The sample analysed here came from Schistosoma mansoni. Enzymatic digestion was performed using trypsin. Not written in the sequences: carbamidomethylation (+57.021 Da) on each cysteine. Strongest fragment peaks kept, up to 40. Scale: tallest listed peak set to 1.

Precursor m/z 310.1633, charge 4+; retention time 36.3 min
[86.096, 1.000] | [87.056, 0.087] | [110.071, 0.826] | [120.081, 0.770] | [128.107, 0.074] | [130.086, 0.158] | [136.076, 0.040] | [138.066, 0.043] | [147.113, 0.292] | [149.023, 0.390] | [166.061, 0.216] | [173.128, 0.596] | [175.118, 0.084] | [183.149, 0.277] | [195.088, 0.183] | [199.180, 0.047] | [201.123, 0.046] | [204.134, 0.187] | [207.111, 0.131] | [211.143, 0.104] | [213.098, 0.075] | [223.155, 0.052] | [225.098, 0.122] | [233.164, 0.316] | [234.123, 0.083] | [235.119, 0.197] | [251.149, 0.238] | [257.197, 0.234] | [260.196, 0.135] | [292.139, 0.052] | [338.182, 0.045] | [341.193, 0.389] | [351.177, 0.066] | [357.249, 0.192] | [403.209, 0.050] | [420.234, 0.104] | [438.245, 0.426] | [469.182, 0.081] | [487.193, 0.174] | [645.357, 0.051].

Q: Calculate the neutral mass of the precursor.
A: 1236.624 Da, where the mass equals 4 times (m/z − 1.00728).

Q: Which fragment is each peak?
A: y1 +K 147.113; y2 +G 204.134; y3 +H 341.193; y4 +P 438.245; b2 +SL 201.123; y1-NH3 130.086; y4-H2O 420.234; a2 173.128; internal-HG 195.088; internal-IH-CO 223.155; internal-HS 225.098; internal-PH 235.119; internal-IH 251.149; internal-PHG 292.139; internal-IHS 338.182; internal-HSFD 487.193; immonium L/I 86.096; immonium H 110.071; immonium F 120.081

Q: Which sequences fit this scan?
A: SLIHSFDPHGK (prob. 0.99)

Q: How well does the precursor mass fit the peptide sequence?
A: The m/z calculates to 310.1636, so the error is -0.8 ppm.

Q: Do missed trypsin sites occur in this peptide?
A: No missed sites.

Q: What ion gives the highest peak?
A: At m/z 86.096 the ion is immonium L/I, which denotes the immonium ion of leucine or isoleucine.

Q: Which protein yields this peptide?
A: Annexin B22 (Smp_074150, C4QH88), residues 12 to 22; it is shared, with other genes numbering 1.